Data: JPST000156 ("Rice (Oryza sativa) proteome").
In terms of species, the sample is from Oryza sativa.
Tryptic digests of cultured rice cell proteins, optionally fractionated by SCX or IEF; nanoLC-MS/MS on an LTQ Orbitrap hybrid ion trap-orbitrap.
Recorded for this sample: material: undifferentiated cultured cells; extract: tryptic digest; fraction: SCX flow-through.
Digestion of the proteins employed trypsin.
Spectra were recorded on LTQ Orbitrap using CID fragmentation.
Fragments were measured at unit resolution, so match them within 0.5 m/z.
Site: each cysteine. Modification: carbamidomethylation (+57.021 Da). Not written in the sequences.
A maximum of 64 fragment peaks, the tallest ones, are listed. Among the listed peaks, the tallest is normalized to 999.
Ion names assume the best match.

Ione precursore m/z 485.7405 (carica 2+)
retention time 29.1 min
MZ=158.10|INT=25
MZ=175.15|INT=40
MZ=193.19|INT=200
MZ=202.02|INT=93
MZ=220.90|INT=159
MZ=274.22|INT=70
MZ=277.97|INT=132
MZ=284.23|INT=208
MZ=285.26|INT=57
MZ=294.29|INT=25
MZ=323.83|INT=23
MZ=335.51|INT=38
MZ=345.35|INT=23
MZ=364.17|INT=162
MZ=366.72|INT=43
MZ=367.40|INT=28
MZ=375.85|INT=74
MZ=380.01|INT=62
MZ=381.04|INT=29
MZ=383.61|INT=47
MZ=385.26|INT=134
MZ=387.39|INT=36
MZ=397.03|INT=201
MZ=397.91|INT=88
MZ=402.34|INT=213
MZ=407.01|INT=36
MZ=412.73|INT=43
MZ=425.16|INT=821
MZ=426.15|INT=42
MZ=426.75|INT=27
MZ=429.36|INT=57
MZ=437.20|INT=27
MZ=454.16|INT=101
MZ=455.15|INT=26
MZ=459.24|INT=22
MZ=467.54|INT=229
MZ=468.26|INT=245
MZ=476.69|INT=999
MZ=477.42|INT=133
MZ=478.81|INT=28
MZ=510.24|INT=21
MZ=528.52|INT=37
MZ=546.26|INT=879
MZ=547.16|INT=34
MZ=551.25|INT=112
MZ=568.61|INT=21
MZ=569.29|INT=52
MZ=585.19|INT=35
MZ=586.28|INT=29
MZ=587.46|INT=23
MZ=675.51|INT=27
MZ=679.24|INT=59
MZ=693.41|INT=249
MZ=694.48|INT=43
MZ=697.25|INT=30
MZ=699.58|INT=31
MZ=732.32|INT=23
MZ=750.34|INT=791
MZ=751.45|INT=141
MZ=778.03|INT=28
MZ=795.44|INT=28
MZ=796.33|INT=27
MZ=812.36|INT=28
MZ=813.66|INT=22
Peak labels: 476.69 precursor-H2O++ | 546.26 y6 | 425.16 b4 | 750.34 y8 | 693.41 y7 | 402.34 y4 | 397.03 a4 | 193.19 a2 | 220.90 b2 | 751.45 y8 isotope | 385.26 y4-NH3 | 277.97 b3 | 551.25 b6-H2O | 454.16 a5 | 274.22 y2 | 679.24 b8-H2O | 569.29 b6 | 694.48 y7 isotope | 426.15 b4 isotope | 175.15 y1 | 547.16 y6 isotope | 697.25 b8 | 158.10 y1-NH3 | 345.35 y3 | 732.32 y8-H2O
Assignment: GYGFGSGAVR (very high)
Formula: C43H63N13O13; Precursor mass error: -0.4 ppm; Share of listed intensity explained: 71%; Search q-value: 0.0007; Precursor neutral mass: 969.466 Da; Residues whose order the peaks leave open: G1-Y2, G5-S6